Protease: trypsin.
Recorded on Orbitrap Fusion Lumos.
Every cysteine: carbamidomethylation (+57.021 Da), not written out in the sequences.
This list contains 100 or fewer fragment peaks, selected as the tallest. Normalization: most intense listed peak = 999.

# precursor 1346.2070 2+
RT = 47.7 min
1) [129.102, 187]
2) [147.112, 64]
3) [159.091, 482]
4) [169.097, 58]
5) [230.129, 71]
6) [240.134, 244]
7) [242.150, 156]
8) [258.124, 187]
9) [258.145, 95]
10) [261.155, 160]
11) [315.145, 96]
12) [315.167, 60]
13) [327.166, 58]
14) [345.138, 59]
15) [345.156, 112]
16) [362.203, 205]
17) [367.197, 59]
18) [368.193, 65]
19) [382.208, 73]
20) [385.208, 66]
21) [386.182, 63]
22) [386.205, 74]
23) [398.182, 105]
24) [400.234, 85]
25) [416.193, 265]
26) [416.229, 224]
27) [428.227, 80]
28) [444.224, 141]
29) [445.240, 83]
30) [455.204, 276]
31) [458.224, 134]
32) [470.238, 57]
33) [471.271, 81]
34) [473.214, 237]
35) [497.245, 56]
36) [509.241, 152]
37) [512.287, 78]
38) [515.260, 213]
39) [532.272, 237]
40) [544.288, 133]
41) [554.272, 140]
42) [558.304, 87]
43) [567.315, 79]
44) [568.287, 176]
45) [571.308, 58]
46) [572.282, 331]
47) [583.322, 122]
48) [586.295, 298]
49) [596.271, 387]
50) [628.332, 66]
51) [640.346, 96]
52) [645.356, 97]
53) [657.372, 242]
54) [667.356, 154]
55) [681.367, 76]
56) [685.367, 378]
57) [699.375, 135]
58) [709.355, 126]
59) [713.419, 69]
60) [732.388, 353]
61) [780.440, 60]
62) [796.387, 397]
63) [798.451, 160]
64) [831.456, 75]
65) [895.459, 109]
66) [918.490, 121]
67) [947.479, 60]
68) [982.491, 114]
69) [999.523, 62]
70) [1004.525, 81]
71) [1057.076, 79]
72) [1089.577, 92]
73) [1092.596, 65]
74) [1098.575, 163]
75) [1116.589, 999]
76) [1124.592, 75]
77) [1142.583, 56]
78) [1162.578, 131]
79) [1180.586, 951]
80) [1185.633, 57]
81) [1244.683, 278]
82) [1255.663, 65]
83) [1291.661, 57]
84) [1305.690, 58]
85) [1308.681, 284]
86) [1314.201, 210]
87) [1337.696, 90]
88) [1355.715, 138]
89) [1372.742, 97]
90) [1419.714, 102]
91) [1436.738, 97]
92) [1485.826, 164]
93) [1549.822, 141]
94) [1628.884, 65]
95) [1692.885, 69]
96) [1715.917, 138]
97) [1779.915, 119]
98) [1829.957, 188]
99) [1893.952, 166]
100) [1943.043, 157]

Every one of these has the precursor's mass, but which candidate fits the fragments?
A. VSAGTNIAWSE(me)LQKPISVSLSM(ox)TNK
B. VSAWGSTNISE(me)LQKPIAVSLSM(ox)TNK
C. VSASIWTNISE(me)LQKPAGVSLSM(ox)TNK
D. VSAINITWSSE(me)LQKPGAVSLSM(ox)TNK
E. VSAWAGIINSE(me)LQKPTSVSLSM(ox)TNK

Candidate E: VSAWAGIINSE(me)LQKPTSVSLSM(ox)TNK.

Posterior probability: 90%
Assignments: {"129.102": "y1-H2O+", "147.112": "y1+", "159.091": "imm. W", "169.097": "b2-H2O+", "230.129": "AW-CO internal", "240.134": "b3-H2O+", "242.150": "LQ internal", "258.124": "AW internal", "258.145": "b3+", "261.155": "y2+", "315.145": "WAG internal", "315.167": "INS internal", "345.138": "NSE(me) internal", "345.156": "SAW internal", "362.203": "y3+", "367.197": "E(me)LQ-H2O internal", "385.208": "E(me)LQ internal", "386.182": "AWAG internal", "416.193": "SAWA internal", "416.229": "a4+", "428.227": "WAGI internal", "444.224": "b4+", "445.240": "y4-CH4SO+", "458.224": "INSE(me) internal", "497.245": "b5-H2O+", "509.241": "y4+", "515.260": "b5+", "532.272": "y5-CH4SO+", "544.288": "a6+", "554.272": "b6-H2O+", "572.282": "b6+", "596.271": "y5+", "645.356": "y6-CH4SO+", "657.372": "a7+", "667.356": "b7-H2O+", "685.367": "b7+", "709.355": "y6+", "732.388": "y7-CH4SO+", "780.440": "b8-H2O+", "796.387": "y7+", "798.451": "b8+", "831.456": "y8-CH4SO+", "895.459": "y8+", "918.490": "y9-CH4SO+", "947.479": "y17++", "982.491": "y9+", "999.523": "b10+", "1092.596": "y21-CH4SO++", "1116.589": "y11-CH4SO+", "1124.592": "y21++", "1142.583": "b11+", "1162.578": "y11-H2O+", "1180.586": "y11+", "1244.683": "y12-CH4SO+", "1255.663": "b12+", "1291.661": "y12-NH3+", "1308.681": "y12+", "1314.201": "precursor-CH4SO++", "1337.696": "precursor-NH3++", "1372.742": "y13-CH4SO+", "1419.714": "y13-NH3+", "1436.738": "y13+", "1485.826": "y14-CH4SO+", "1549.822": "y14+", "1628.884": "y15-CH4SO+", "1692.885": "y15+", "1715.917": "y16-CH4SO+", "1779.915": "y16+", "1829.957": "y17-CH4SO+", "1893.952": "y17+", "1943.043": "y18-CH4SO+"}